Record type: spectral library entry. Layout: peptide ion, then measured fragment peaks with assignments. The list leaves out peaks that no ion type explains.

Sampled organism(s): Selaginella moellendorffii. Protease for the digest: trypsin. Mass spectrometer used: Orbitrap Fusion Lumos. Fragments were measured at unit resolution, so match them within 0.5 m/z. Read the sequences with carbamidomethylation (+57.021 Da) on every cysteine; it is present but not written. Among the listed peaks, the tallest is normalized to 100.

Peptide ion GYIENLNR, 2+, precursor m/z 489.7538
221.24 18 b2
289.21 29 y2
334.25 24 b3
379.92 54 y6²⁺
402.29 17 y3
463.40 19 b4
480.52 45 p-H2O²⁺
516.43 38 y4
517.48 10 y4 13C
577.35 9 b5
645.48 100 y5
646.42 29 y5 13C
673.47 13 b6-NH3
690.49 19 b6
691.47 8 b6 13C
758.64 54 y6
759.59 18 y6 13C
787.47 7 b7-NH3
804.64 5 b7
Confidence in the match: high

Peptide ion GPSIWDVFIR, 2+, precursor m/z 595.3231
224.18 4 b3-H2O
288.30 6 y2
327.33 6 a4
337.30 10 b4-H2O
355.32 8 b4
435.42 13 y3
436.29 3 y3 13C
509.51 17 y8-H2O²⁺
513.40 4 a5
534.51 10 y4
541.41 8 b5
542.37 3 b5 13C
586.62 38 p-H2O²⁺
649.51 28 y5
650.56 9 y5 13C
656.46 5 b6
755.61 5 b7
835.63 100 y6
836.57 41 y6 13C
902.63 10 b8
903.55 5 b8 13C
948.72 15 y7
949.68 7 y7 13C
1015.74 12 b9
1016.75 6 b9 13C
1035.84 10 y8
1036.89 8 y8 13C
Confidence in the match: high

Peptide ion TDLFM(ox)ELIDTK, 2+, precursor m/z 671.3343
248.25 23 y2
363.26 55 y3
364.25 7 y3 13C
449.35 7 a4
476.53 46 y4
507.10 8 y8²⁺
563.55 79 y9²⁺
589.52 18 y5
590.51 8 y5 13C
606.52 22 b5-H2O
620.93 11 y10²⁺
624.47 22 b5
625.43 9 b5 13C
662.54 100 p-H2O²⁺
718.59 39 y6
719.66 14 y6 13C
735.51 7 b6-H2O
753.45 16 b6
848.59 25 b7-H2O or y7-NH3
865.60 91 y7
951.68 9 a8
961.61 24 b8-H2O
962.57 11 b8-H2O 13C
979.64 80 b8
980.64 30 b8 13C
1012.72 96 y8
1013.69 41 y8 13C
1076.78 6 b9-H2O
1094.72 48 b9
1095.79 19 b9 13C
1125.86 47 y9
1126.88 16 y9 13C
1195.86 18 b10
Confidence in the match: high